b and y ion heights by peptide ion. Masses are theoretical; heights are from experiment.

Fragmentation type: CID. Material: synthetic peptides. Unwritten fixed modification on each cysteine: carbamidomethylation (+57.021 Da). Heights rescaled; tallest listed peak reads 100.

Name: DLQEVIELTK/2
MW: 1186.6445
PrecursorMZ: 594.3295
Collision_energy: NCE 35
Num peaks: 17
229.12 14 b2
248.16 12 y2
357.18 18 b3
361.24 20 y3
480.27 91 y8++
486.22 29 b4
490.29 81 y4
536.82 2 y9++
585.29 100 b5
603.37 79 y5
698.37 53 b6
702.44 44 y6
827.41 18 b7
831.48 82 y7
940.50 19 b8
959.54 41 y8
1041.55 30 b9

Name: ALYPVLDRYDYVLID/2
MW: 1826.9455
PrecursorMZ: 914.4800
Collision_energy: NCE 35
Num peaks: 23
360.21 3 y3
459.28 2 y4
603.81 2 b10++
622.34 1 y5
685.34 6 b11++
734.88 48 b12++
737.37 2 y6
740.89 2 y12++
772.42 1 b7
791.42 100 b13++
822.42 4 y13++
847.96 32 b14++
878.96 2 y14++
900.43 3 y7
928.53 2 b8
1056.54 1 y8
1091.59 2 b9
1206.62 4 b10
1284.65 2 y10
1369.68 5 b11
1468.75 16 b12
1480.77 3 y12
1581.83 9 b13

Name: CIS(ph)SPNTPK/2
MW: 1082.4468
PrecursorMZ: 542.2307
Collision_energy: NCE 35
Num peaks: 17
230.13 2 y4++
244.17 38 y2
274.12 40 b2
278.66 1 y5++
345.21 8 y3
405.67 3 y7++
441.12 22 b3
459.26 12 y4
462.22 4 y8++
528.15 14 b4
556.31 35 y5
625.21 4 b5
643.34 30 y6
739.25 5 b6
810.34 100 y7
840.30 9 b7
937.35 2 b8

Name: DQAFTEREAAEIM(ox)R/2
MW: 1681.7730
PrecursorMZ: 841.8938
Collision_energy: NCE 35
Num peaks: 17
315.13 1 b3
435.24 5 y3
496.25 5 y8++
635.32 1 y5
684.83 1 y11++
706.36 3 y6
720.35 2 y12++
754.84 2 b13++
784.38 100 y13++
977.43 7 b8
991.50 1 y8
1048.47 2 b9
1119.51 2 b10
1120.54 1 y9
1248.55 15 b11
1361.63 3 b12
1508.67 2 b13

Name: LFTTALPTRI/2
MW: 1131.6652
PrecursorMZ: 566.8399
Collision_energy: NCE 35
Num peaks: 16
261.16 11 b2
288.20 1 y2
362.21 7 b3
389.25 2 y3
436.76 7 y8++
463.26 2 b4
486.30 100 y4
501.29 21 b9++
510.30 4 y9++
534.29 27 b5
599.39 61 y5
647.38 40 b6
670.42 17 y6
771.47 14 y7
872.52 33 y8
1001.58 2 b9

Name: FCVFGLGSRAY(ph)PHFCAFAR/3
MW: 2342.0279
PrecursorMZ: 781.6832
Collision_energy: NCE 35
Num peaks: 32
308.11 17 b2
407.17 10 b3
454.71 4 y7++
464.26 2 y4
503.24 11 y8++
554.24 2 b4
611.26 2 b5
624.29 8 y5
660.27 5 y10++
669.79 4 b11++
724.35 7 b6
738.32 6 y11++
771.36 10 y6
786.84 1 b13++
810.35 34 y13++
860.38 6 b14++
866.89 11 y14++
868.40 4 b8
895.40 24 y15++
908.42 2 y7
940.39 3 b15++
968.94 100 y16++
975.91 1 b16++
1005.47 11 y8
1018.47 31 y17++
1024.50 2 b9
1049.45 2 b17++
1084.97 1 b18++
1095.54 1 b10
1098.49 2 y18++
1319.54 1 y10
1338.57 5 b11

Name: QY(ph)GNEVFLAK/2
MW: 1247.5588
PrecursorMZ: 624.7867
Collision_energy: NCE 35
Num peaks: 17
218.15 17 y2
331.23 30 y3
372.10 5 b2
410.73 2 y7++
478.30 100 y4
543.16 2 b4
560.76 3 y9++
577.37 28 y5
672.20 2 b5
706.41 12 y6
771.27 3 b6
820.46 4 y7
877.48 17 y8
918.34 4 b7
1031.42 2 b8
1102.46 4 b9
1120.51 4 y9